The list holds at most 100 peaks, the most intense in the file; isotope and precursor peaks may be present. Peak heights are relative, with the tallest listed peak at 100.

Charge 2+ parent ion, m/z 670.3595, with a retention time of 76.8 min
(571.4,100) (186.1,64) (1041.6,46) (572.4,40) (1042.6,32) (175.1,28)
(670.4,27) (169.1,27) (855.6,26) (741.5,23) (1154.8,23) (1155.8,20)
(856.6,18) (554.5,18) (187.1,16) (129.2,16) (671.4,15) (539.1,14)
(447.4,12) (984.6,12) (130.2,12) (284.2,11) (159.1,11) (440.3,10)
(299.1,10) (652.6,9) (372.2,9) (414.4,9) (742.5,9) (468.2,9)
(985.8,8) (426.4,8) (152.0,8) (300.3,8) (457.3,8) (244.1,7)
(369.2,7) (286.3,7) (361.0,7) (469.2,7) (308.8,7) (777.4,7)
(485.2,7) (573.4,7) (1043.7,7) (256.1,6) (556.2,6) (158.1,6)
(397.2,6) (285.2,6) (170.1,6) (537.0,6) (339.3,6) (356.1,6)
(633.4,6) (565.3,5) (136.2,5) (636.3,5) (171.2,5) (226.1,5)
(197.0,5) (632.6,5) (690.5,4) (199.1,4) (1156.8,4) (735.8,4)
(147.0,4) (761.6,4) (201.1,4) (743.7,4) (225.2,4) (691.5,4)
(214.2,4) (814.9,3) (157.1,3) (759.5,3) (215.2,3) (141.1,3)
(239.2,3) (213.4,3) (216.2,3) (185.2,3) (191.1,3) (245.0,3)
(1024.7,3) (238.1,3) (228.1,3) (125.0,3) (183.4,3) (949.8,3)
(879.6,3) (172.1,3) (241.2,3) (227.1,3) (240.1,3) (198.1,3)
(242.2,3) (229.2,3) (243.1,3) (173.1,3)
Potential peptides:
1. GQLGENAVPWLR	firm
Theoretical neutral mass: 1338.7044 Da; Mass error: +0.0 ppm; Bonds covered: 7 of 11; Protein match: Malate dehydrogenase (FOXG_04260, A0A0J9UNL5); Protein positions: 198-209; Residues whose order the peaks leave open: G1-Q2, A7-V8, P9-L11
Peak assignments: 159.1 (immonium W); 169.1 (b(2)-NH3); 175.1 (y(1)); 186.1 (b(2)); 299.1 (b(3)); 339.3 (b(4)-NH3); 356.1 (b(4)); 468.2 (b(5)-NH3); 485.2 (b(5)); 554.5 (y(4)-NH3); 571.4 (y(4)); 572.4 (y(4) iso1); 741.5 (y(6)); 742.5 (y(6) iso1); 855.6 (y(7)); 856.6 (y(7) iso1); 984.6 (y(8)); 985.8 (y(8) iso1); 1041.6 (y(9)); 1042.6 (y(9) iso1); 1154.8 (y(10)); 1155.8 (y(10) iso1)

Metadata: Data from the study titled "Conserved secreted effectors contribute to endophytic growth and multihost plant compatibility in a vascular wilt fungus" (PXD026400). Species: Fusarium oxysporum f. sp. lycopersici 4287. Recorded for this sample: strain: 4287; extract: secreted proteins, 3 kDa cutoff concentrate, in-gel trypsin digest. Proteolytic enzyme: trypsin. Spectrometer: LTQ Orbitrap Elite. Fragment masses are of low resolution, good to about 0.5 m/z.